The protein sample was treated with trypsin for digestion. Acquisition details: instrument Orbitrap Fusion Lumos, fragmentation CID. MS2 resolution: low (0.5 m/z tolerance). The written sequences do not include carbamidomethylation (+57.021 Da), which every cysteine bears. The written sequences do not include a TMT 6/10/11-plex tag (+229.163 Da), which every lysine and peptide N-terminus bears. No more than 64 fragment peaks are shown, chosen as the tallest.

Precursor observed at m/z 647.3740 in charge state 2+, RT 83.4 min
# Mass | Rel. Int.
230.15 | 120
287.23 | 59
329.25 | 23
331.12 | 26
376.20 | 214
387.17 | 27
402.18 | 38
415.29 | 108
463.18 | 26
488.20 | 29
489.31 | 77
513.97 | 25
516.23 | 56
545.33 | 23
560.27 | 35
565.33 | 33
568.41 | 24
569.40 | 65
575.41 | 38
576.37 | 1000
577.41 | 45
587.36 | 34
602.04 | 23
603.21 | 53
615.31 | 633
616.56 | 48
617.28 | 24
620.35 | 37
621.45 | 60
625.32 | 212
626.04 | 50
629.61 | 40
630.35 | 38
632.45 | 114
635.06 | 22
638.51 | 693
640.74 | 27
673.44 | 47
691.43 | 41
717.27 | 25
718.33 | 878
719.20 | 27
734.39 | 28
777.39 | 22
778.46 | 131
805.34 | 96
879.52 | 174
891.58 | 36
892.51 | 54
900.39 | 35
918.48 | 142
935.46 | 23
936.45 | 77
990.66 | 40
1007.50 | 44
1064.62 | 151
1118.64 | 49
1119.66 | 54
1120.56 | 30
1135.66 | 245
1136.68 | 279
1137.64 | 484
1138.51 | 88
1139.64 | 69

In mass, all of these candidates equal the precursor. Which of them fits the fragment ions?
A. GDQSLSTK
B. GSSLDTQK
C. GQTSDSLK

C (GQTSDSLK). For the b and y ions, the match counts are 7 for A, 4 for B and 14 for C.

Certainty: firm
What each peak is:
mz,ion
376.20,y1
489.31,y2
576.37,y3
691.43,y4
778.46,y5
879.52,y6
1007.50,y7
287.23,b1
415.29,b2
516.23,b3
718.33,b5
805.34,b6
918.48,b7
673.44,y4-H2O
900.39,b7-H2O
387.17,a2
488.20,a3
777.39,a6
638.51,precursor-H2O^2
577.41,y3 13C
719.20,b5 13C